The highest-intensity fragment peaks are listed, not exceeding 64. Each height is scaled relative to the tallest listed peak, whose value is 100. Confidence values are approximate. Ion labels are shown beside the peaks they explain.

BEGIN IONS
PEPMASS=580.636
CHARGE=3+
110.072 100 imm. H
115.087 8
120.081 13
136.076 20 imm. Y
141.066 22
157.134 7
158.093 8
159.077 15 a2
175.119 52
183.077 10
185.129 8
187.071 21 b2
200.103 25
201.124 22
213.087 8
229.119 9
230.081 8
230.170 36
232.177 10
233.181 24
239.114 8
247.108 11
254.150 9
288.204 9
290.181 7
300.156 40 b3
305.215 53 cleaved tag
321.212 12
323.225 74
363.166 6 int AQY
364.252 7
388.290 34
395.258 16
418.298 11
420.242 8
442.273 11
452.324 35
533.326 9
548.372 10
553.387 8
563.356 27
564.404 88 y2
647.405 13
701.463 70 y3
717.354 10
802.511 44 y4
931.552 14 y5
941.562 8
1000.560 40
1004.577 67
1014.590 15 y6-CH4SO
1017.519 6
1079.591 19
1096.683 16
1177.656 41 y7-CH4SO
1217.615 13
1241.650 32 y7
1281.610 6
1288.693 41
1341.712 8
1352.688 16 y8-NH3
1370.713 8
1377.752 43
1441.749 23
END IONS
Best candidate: ADIAQYM[Oxidation]ETHLK[TMTpro]
How sure: very strong, 99%
Monoisotopic mass: 1738.8885 Da
Matched intensity: 39%
Protein match: Cytochrome b-c1 complex subunit 1, mitochondrial (LOC103055348, A0A9F2MWI5)
Location: 215-226
Observed mass: 1738.886 Da

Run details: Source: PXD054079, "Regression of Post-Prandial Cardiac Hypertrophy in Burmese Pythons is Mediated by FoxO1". The sample was prepared from Python bivittatus. Sample conditions: material: heart ventricle tissue; mixed: pooled feeding timepoints (TMT multiplex). The proteins were cleaved with trypsin. Note that the instrument was Q Exactive HF-X. The software merged each recognised isotope cluster into one peak at charge 1.